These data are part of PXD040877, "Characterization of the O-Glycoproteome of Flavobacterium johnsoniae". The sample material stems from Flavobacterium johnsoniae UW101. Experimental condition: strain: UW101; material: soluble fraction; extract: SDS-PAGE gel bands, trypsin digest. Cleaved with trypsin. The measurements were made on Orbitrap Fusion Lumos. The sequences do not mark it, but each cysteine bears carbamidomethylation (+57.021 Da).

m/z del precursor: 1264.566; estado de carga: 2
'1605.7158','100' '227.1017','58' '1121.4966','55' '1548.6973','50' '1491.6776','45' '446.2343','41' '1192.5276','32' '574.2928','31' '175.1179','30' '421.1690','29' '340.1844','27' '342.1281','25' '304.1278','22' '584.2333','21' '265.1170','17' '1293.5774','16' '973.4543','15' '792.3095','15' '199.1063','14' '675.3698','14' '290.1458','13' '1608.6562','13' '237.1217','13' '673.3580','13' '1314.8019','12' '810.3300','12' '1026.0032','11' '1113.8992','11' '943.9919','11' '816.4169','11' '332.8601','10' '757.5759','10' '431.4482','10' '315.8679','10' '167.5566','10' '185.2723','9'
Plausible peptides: {"YTGFDPEIGGPTTAGM[+31.9898]NNVQGVDR": "85%"}
Modifications: dioxidation on M16
Monoisotopic mass: 2527.1285 Da
Explained intensity: 81%
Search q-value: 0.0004
Fragment assignments: 175.1179 -> y1 | 199.1063 -> int PT | 227.1017 -> int PE | 237.1217 -> a2 | 265.1170 -> b2 | 290.1458 -> y2 | 304.1278 -> b3-H2O | 340.1844 -> int PEI | 342.1281 -> int DPE | 421.1690 -> int TGFD | 446.2343 -> y4 | 574.2928 -> y5 | 584.2333 -> b5 | 673.3580 -> y6 | 792.3095 -> b7-H2O | 810.3300 -> b7 | 1121.4966 -> y10 | 1192.5276 -> y11 | 1293.5774 -> y12 | 1491.6776 -> y14 | 1548.6973 -> y15 | 1605.7158 -> y16